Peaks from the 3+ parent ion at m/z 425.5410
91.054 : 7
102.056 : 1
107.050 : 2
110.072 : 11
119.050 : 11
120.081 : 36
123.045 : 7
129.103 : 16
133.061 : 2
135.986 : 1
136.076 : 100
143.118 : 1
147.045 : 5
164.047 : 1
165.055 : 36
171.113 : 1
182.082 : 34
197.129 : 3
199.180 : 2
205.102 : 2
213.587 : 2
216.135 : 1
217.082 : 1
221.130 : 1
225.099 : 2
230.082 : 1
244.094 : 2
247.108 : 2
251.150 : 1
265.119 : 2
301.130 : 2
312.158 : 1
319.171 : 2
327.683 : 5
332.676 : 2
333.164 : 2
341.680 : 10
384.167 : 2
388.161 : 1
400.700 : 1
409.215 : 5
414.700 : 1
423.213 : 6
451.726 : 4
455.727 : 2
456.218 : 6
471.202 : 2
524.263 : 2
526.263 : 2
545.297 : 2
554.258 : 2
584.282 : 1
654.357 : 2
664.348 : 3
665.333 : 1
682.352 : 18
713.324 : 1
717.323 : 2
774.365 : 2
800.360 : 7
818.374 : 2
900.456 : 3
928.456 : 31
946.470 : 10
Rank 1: KSELSHYTFY [confident, 99%]
Molecular formula: C60H83N13O18
Theoretical neutral mass: 1273.5979 Da
Precursor mass error: +2.6 ppm
Cleavages seen: 6 of 9
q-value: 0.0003
Source protein: Membrane progestin receptor beta (PAQR8, Q8TEZ7)
Protein's organism: Homo sapiens
Order not fixed by the main ion series: K1-S2, E3-S5
Peak annotations: 182.082 y1 | 216.135 b2 | 545.297 b5 | 682.352 b6 | 341.680 b6(2+) | 423.213 b7(2+) | 946.470 b8 | 664.348 b6-H2O | 665.333 b6-NH3 | 332.676 b6-H2O(2+) | 333.164 b6-NH3(2+) | 414.700 b7-NH3(2+) | 928.456 b8-H2O | 654.357 a6 | 217.082 SE internal | 225.099 SH internal | 247.108 YT-H2O internal | 265.119 YT internal | 301.130 HY internal | 388.161 SHY internal | 102.056 E immonium | 110.072 H immonium | 120.081 F immonium | 136.076 Y immonium

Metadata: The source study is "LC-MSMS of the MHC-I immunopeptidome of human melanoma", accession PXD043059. The sample was sourced from Homo sapiens. Recorded for this sample: extract: MHC class I immunoprecipitated peptides. Data were acquired on peptides that had not been treated with a protease. The measurements were made on orbitrap.